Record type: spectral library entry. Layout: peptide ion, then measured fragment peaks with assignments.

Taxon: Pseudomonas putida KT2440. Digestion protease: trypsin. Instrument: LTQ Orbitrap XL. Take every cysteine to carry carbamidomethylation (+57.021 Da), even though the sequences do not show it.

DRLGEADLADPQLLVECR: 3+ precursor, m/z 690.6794
-----
1056.49|999 [b(10)+]
676.34|726 [y(5)+]
757.34|471 [b(7)+]
789.43|449 [y(6)+]
563.26|423 [y(4)+]
226.12|409 [PQ internal]
947.98|379
1016.52|340
1014.53|332 [y(8)+]
697.36|330
507.77|309 [y(8)++]
1017.00|252
464.19|201 [y(3)+]
610.32|194
175.12|192 [y(1)+]
678.34|192
335.15|125 [y(2)+]
254.15|123
941.48|120 [b(9)+]
210.03|58
870.42|54 [b(8)+]
949.46|52
1122.58|51
-----
Est. probability: 99%

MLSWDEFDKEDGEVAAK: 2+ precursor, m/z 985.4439
-----
863.38|999 [y(15)++]
217.14|917 [a(2)+]
785.40|880
289.19|641 [y(3)+]
218.15|502 [y(2)+]
245.13|363 [b(2)+]
1243.14|350
147.11|348 [y(1)+]
1452.65|346 [y(13)+]
1337.64|345
1270.14|331
574.32|322 [y(6)+]
946.48|223 [y(9)+]
1156.10|215
1142.60|211
1208.59|111
332.16|105 [b(3)+]
388.25|105 [y(4)+]
1061.51|99 [y(10)+]
1242.63|98
1143.57|97
1155.59|96
171.15|93
1453.63|91
1271.11|90
-----
Est. probability: 90%
Other possibilities: MLSWDEFDKEDGEAVAK (10%)

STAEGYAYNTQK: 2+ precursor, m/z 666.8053
-----
944.44|999 [y(8)+]
242.11|923 [b(3)-H2O+]
171.08|895 [b(2)-H2O+]
724.36|664 [y(6)+]
201.09|447 [AE internal]
161.09|401 [a(2)+]
189.09|391 [b(2)+]
653.32|391 [y(5)+]
1073.49|358 [y(9)+]
1144.52|316 [y(10)+]
143.08|286
173.09|275 [TA internal]
887.42|239 [y(7)+]
116.07|238
490.26|215 [y(4)+]
376.22|146 [y(3)+]
258.11|135 [AEG internal]
260.12|83 [b(3)+]
147.11|79 [y(1)+]
136.08|39 [Imm-Y]
-----
Est. probability: 99%